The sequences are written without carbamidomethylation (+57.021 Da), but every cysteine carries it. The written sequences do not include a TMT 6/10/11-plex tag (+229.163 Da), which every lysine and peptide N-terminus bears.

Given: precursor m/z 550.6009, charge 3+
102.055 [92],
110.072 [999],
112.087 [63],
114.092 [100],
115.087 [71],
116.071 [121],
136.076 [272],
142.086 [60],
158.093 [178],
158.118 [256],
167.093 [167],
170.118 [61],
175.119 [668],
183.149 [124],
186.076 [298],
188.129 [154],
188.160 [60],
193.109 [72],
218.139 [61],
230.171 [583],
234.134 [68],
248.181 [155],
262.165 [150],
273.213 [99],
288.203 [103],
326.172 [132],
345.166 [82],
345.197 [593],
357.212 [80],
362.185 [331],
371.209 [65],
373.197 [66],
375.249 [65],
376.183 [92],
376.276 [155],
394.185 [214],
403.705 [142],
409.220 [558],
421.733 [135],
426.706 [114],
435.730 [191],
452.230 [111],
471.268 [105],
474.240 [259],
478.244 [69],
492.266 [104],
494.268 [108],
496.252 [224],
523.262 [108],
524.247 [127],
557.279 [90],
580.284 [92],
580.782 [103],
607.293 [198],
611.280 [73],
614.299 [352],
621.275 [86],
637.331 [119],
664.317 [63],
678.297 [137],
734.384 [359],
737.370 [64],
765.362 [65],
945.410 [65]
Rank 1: N(+0.98)EM(+15.99)GHTPLDYAR (high)
Modifications: deamidation on N1 and oxidation on M3
Calculated mass: 1648.7718 Da
Precursor mass error: +5.5 ppm
Bonds covered: 9 of 11
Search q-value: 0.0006
Taxon: Mus musculus
Residues whose order the peaks leave open: H5-T6, Y10-A11
Peak assignments: [(102.06, "immonium E"), (110.07, "immonium H"), (112.09, "immonium R-NH3"), (136.08, "immonium Y"), (158.09, "y1-NH3"), (175.12, "y1"), (230.17, "cleaved tag"), (326.17, "int PLD"), (345.20, "b1"), (409.22, "y3"), (474.24, "b2"), (524.25, "y4"), (557.28, "b3-CH4SO"), (614.30, "b4-CH4SO"), (621.28, "b3"), (637.33, "y5"), (678.30, "b4"), (734.38, "y6")]

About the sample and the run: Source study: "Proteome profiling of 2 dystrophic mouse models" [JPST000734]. Sample from Mus musculus. Recorded for this sample: strain: C57BL/6 background; material: tibialis anterior muscle; health: mixed: healthy and Duchenne muscular dystrophy models; time: 16 weeks of age; multiplexed genotypes: wild type, mdx, mdx52 (3 mice each); fraction: IEF fraction 33. Proteolytic enzyme: trypsin. Note that the data were acquired on Q Exactive with HCD fragmentation.